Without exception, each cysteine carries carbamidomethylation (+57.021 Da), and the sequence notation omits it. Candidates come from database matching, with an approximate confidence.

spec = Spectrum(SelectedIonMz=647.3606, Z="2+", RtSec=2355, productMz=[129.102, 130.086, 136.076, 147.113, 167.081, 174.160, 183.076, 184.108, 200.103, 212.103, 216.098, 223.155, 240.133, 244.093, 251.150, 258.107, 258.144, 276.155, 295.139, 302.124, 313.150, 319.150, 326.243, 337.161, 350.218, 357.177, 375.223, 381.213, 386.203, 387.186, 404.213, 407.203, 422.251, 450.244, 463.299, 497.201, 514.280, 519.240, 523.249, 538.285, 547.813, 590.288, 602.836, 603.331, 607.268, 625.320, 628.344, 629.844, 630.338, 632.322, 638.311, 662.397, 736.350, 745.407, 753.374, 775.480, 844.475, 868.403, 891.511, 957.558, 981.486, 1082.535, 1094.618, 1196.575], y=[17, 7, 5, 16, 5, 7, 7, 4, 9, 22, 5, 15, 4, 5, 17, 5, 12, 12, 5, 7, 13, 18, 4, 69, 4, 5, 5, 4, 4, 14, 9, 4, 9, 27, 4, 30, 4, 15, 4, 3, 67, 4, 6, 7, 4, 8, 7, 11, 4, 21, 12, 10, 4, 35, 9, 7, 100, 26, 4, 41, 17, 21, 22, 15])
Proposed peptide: AQHIVILDQEK - secure, 99%
Molecular formula: C57H96N16O18; Monoisotopic mass: 1292.7089 Da; Precursor mass error: -1.7 ppm; Matched intensity: 70%; Cleavages seen: 9 of 10; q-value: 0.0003; Taxon: Candida albicans; Measured neutral mass: 1292.707 Da; Residues whose order the peaks leave open: A1-Q2
Peak assignments:
- y7, 844.475
- b3, 337.161
- y9++, 547.813
- y8, 957.558
- y6, 745.407
- b4, 450.244
- y9, 1094.618
- y5, 632.322
- b3-H2O, 319.150
- y1-H2O, 129.102
- internal HI, 251.150
- y1, 147.113
- y4, 519.240
- internal HI-CO, 223.155
- y3-NH3, 387.186
- y2, 276.155
- y2-H2O, 258.144
- b6, 662.397
- y3, 404.213
- a4, 422.251
- b2, 200.103
- b2-NH3, 183.076
- y1-NH3, 130.086
- y10-NH3++, 603.331
- b7, 775.480
- y10-H2O++, 602.836
- internal DQ, 244.093
- internal DQ-CO, 216.098
- internal LDQ, 357.177
- internal QE, 258.107
- y3-H2O, 386.203
- internal HIVI, 463.299
- internal IVI, 326.243
- internal HIV, 350.218

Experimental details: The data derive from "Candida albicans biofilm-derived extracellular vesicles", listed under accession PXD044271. Species of origin: Candida albicans. Experimental condition: strain: SC5314; material: biofilm-derived extracellular vesicles; medium: RPMI 1640 with HEPES; time: 48 h biofilm growth. Digestion was done with trypsin. Measured on Q Exactive HF.